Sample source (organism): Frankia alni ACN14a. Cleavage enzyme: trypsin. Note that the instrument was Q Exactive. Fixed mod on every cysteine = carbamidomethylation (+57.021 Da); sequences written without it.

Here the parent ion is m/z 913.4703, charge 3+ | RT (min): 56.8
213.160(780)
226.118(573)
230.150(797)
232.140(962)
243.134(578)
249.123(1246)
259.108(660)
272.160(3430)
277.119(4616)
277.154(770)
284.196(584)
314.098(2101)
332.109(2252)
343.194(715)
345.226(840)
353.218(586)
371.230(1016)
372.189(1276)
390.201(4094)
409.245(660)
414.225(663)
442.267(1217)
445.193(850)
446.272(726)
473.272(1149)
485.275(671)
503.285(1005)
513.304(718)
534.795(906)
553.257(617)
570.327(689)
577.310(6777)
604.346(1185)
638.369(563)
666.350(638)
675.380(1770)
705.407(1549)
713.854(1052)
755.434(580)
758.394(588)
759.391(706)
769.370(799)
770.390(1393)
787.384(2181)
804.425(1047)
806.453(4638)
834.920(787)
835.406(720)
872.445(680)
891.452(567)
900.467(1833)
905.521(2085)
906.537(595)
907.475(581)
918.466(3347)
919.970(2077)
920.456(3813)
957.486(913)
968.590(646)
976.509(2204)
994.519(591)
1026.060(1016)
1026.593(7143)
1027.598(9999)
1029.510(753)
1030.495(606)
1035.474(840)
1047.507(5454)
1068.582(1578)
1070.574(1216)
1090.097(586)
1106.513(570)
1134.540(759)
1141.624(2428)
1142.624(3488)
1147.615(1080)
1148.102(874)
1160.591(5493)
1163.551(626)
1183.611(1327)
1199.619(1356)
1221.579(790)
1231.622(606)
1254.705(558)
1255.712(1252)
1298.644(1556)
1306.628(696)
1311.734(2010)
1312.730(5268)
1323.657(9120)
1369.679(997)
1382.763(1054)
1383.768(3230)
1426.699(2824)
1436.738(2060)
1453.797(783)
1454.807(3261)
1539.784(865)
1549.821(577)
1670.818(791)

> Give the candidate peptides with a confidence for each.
{"DSEIDKVLGLELGADDYVTKPFSAR": "firm, 99%"}

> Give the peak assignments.
- y5, 577.31
- y6, 705.41
- y7, 806.45
- y8, 905.52
- y9, 1068.58
- y9^2, 534.80
- y10, 1183.61
- y11, 1298.64
- y12, 1369.68
- y13, 1426.70
- y13^2, 713.85
- y14, 1539.78
- y14^2, 770.39
- y15^2, 834.92
- y16^2, 891.45
- y17^2, 919.97
- y18^2, 976.51
- y20^2, 1090.10
- y21^2, 1147.62
- b3, 332.11
- b4, 445.19
- b7, 787.38
- b8, 900.47
- b9, 957.49
- b10, 1070.57
- b11, 1199.62
- b16, 1670.82
- b3-18, 314.10
- b7-18, 769.37
- a7, 759.39
- precursor-18^3, 907.48
- LGL internal, 284.20
Probably co-isolated: SALVAAGLDPEGVVTVIGR [z=2] - y2 232.14, b3 272.16, y3 345.23, b4 371.23, b5 442.27, b6 513.30, b7 570.33, y10 1026.59, y11 1141.62, y12 1254.71, y13 1311.73, y14 1382.76, y15 1453.80